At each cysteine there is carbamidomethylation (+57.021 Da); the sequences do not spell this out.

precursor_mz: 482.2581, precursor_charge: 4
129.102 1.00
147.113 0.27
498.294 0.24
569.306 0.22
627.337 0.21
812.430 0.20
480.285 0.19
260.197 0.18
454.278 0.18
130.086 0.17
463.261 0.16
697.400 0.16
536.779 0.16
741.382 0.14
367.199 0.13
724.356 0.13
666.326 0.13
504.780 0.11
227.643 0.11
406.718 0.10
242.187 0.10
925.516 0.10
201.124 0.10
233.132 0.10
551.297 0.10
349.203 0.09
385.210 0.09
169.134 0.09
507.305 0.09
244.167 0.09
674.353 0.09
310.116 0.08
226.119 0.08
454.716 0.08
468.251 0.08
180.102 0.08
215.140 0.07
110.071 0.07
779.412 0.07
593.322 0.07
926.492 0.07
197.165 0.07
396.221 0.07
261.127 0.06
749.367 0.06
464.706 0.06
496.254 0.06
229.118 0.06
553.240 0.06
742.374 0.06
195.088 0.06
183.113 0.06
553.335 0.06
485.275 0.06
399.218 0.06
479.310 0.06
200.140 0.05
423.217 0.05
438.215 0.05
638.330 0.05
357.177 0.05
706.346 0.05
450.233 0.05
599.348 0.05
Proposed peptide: [Formyl]-DIKLENLM[Oxidation]LDKDGHIK
How sure: tentative, 40%
Other contenders: [Formyl]-DLKLENLM[Oxidation]LDKDGHIK (tentative, 40%)
Mass alone cannot separate the I and L versions.
Neutral mass: 1925.003 Da
Assignments for the leading candidate:
129.102 1.00 (y1-H2O)
147.113 0.27 (y1)
498.294 0.24 (b4)
569.306 0.22 (y5)
627.337 0.21 (b5)
812.430 0.20 (y7)
480.285 0.19 (b4-H2O)
260.197 0.18 (y2)
454.278 0.18 (y4)
130.086 0.17 (y1-NH3)
463.261 0.16 (y8++)
697.400 0.16 (y6)
536.779 0.16 (y9++)
741.382 0.14 (b6)
367.199 0.13 (b3-H2O)
724.356 0.13 (b6-NH3)
666.326 0.13 (unknown)
504.780 0.11 (y9-CH4SO++)
227.643 0.11 (y4++)
406.718 0.10 (y7++)
242.187 0.10 (y2-H2O)
925.516 0.10 (y8)
201.124 0.10 (unknown)
233.132 0.10 (internal-LM[Oxidation]-CO)
551.297 0.10 (y5-H2O)
349.203 0.09 (y6++)
385.210 0.09 (b3)
169.134 0.09 (unknown)
507.305 0.09 (unknown)
244.167 0.09 (unknown)
674.353 0.09 (unknown)
310.116 0.08 (internal-DGH)
226.119 0.08 (unknown)
454.716 0.08 (unknown)
468.251 0.08 (unknown)
180.102 0.08 (unknown)
215.140 0.07 (unknown)
110.071 0.07 (Imm-H)
779.412 0.07 (unknown)
593.322 0.07 (y10++)
926.492 0.07 (unknown)
197.165 0.07 (unknown)
396.221 0.07 (unknown)
261.127 0.06 (internal-LM[Oxidation])
749.367 0.06 (unknown)
464.706 0.06 (unknown)
496.254 0.06 (unknown)
229.118 0.06 (a2)
553.240 0.06 (unknown)
742.374 0.06 (unknown)
195.088 0.06 (internal-GH)
183.113 0.06 (unknown)
553.335 0.06 (unknown)
485.275 0.06 (internal-KLEN)
399.218 0.06 (unknown)
479.310 0.06 (unknown)
200.140 0.05 (unknown)
423.217 0.05 (unknown)
438.215 0.05 (internal-KDGH)
638.330 0.05 (unknown)
357.177 0.05 (internal-LEN)
706.346 0.05 (y12-NH3++)
450.233 0.05 (unknown)
599.348 0.05 (unknown)

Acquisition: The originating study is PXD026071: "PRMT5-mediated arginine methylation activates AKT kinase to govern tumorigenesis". The sample originates from Homo sapiens. The sample: strain: HEK293T; material: cells; genotype: HA-AKT1 overexpression; time: 48 h post transfection; extract: HA immunoprecipitation, AKT1 gel band. The digest was prepared with trypsin. Data were collected with HCD fragmentation on Orbitrap Fusion Lumos.